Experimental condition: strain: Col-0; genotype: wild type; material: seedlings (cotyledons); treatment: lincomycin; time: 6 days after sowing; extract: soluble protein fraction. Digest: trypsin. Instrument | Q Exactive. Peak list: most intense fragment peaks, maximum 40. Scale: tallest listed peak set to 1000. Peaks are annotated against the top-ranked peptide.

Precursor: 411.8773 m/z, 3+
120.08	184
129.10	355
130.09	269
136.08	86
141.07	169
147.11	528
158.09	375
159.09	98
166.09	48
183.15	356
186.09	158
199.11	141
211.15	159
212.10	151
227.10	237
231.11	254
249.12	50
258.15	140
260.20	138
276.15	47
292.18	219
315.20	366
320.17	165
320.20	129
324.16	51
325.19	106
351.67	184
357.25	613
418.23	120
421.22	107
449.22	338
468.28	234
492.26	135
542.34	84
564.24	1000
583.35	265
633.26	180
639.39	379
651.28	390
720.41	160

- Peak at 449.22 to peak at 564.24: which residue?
  Taking the difference yields 115.02, in agreement with aspartate (D), residue mass 115.03.

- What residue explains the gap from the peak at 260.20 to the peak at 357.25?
  With a residue mass of 97.05, proline (P) matches the gap of 97.05.

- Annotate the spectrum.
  {"y1 +K": 147.11, "y2 +I": 260.20, "y3 +P": 357.25, "y5 +PE": 583.35, "y5 2+": 292.18, "b2 +RY": 320.17, "b3 +E": 449.22, "b4 +D": 564.24, "b5 +S": 651.28, "y1-H2O": 129.10, "y1-NH3": 130.09, "y4-H2O": 468.28, "b5-H2O": 633.26, "a3": 421.22, "int. PI-CO": 183.15, "int. PE-CO": 199.11, "int. PI": 211.15, "int. PE": 227.10, "int. PEP": 324.16, "immonium Y": 136.08}

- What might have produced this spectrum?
  RYEDSPEPIK
Reliability: 99%

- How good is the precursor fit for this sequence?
  The m/z should be 411.8752 in theory, so the error is +5.1 ppm.

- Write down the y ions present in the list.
  y1, y2, y3 and y5.

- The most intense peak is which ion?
  The ion observed at m/z 564.24 is b4. It represents the first 4 residues (RYED), charge 1+.